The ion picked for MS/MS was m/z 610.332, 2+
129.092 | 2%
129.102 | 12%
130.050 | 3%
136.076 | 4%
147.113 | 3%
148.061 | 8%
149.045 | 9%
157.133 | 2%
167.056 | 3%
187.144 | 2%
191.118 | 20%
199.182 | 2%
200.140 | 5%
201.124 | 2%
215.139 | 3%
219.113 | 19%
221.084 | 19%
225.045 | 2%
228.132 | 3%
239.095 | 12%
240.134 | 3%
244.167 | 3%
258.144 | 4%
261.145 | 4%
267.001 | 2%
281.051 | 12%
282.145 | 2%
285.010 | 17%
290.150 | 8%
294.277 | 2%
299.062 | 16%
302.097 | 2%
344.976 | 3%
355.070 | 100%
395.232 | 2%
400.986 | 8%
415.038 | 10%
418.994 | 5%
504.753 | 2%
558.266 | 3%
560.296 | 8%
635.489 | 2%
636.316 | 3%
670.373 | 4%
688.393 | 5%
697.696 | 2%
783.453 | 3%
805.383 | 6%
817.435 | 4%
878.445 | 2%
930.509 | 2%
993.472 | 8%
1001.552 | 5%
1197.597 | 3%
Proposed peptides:
#1 FAALEKPTTLE, 99%
PTMs: none
Formula: C56H90N12O18
Calculated mass: 1218.6496 Da
Matched intensity: 23%
Backbone bonds with an ion: 7 of 10
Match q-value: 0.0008
Stretches of unproven order: F1-A2, P7-T9
Interpreted peaks: 130.05 y1-H2O; 148.06 y1; 191.12 a2; 219.11 b2; 261.15 y2; 290.15 b3; 560.30 y5; 670.37 y6-H2O; 688.39 y6; 817.44 y7; 930.51 y8; 1001.55 y9

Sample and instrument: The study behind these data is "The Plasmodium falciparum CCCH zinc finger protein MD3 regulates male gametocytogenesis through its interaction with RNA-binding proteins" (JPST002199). Sample conditions: organism: Plasmodium falciparum. Proteins were digested with trypsin. Dissociation method: HCD.